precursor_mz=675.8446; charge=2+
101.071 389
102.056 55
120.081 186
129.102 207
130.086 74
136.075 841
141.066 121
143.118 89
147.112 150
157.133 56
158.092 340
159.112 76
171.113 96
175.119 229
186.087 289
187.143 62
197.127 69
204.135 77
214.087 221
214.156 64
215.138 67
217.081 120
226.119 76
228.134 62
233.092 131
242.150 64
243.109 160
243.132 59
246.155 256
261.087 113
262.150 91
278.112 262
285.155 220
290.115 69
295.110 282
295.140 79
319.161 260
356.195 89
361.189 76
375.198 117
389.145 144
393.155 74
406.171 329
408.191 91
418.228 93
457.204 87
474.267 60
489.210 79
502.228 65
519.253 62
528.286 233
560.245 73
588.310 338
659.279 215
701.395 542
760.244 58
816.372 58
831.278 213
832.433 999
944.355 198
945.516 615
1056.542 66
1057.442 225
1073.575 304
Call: YNQLMLNVEAR
Match confidence: high, 99%
Chemical formula: C58H95N17O18S
Precursor error: -1.1 ppm
Share of listed intensity explained: 59%
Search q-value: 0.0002
Measured neutral mass: 1349.675 Da
Order not fixed by the main ion series: Y1-N2
Peak labels:
101.071  Imm-Q
102.056  Imm-E
136.075  Imm-Y
158.092  y(1)-NH3
175.119  y(1)
214.156  int QL-CO
228.134  int LN
242.150  int QL
243.109  int NQ
246.155  y(2)
261.087  b(2)-NH3
278.112  b(2)
356.195  int NQL
375.198  y(3)
389.145  b(3)-NH3
406.171  b(3)
474.267  y(4)
502.228  b(4)-NH3
519.253  b(4)
528.286  y(9)-H2O²⁺
588.310  y(5)
701.395  y(6)
832.433  y(7)
945.516  y(8)
1056.542  y(9)-NH3
1073.575  y(9)

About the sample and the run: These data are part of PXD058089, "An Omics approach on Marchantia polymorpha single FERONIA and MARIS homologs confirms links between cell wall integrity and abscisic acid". The material is from Marchantia polymorpha. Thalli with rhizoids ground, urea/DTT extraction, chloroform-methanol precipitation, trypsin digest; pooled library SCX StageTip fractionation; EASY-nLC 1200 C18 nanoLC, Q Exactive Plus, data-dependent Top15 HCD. Enzymatic digestion was performed using trypsin. Note that the data were acquired on Q Exactive Plus with HCD fragmentation.